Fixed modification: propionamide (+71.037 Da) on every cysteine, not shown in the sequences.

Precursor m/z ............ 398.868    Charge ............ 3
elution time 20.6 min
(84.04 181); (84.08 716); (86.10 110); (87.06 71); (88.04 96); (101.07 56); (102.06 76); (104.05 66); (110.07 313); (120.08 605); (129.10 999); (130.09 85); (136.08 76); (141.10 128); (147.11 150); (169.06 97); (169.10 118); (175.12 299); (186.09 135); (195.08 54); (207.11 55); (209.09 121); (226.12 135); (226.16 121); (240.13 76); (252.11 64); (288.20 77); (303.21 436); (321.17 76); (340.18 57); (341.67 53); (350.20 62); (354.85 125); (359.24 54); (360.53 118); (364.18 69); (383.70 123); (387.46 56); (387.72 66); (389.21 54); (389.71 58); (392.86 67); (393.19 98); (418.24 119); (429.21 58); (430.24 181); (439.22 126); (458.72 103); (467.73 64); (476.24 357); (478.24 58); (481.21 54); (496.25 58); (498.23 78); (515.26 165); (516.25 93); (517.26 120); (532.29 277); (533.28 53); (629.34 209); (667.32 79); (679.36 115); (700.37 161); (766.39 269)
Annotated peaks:
y1 175.12
y2 303.21
y3 418.24
y4 532.29
y5 679.36
y5^2+ 340.18
y6 766.39
y6^2+ 383.70
y8^2+ 476.24
y9^3+ 360.53
b4 429.21
b5 516.25
y4-17 515.26
y8-17^2+ 467.73
b2-18 226.12
b5-18 498.23
a1 88.04
prec-18^3+ 392.86
prec-17^3+ 393.19
immonium Q-17 84.04
immonium K-17 84.08
immonium N 87.06
immonium Q 101.07
immonium F 120.08
Sequence: DKGQSFNDKR (confidence 0.99)
PTMs: none | Calculated mass: 1193.5789 Da | Explained intensity: 49% | Cleavages seen: 8 of 9 | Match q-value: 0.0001 | From protein: Isoform 2 of Disks large homolog 1 (DLG1, Q12959-2) | Location: 666-675 | Protein's organism: Homo sapiens | Precursor neutral mass: 1193.582 Da

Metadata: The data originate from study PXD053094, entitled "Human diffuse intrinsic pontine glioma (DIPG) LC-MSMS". Sample: Homo sapiens. Conditions of this sample: material: anti-Flag immunoprecipitate from whole-cell lysate; extract: Flag affinity pull-down, SDS-PAGE gel bands. The protein sample was treated with trypsin for digestion. The instrument in this experiment was Q Exactive HF; ions were fragmented by HCD.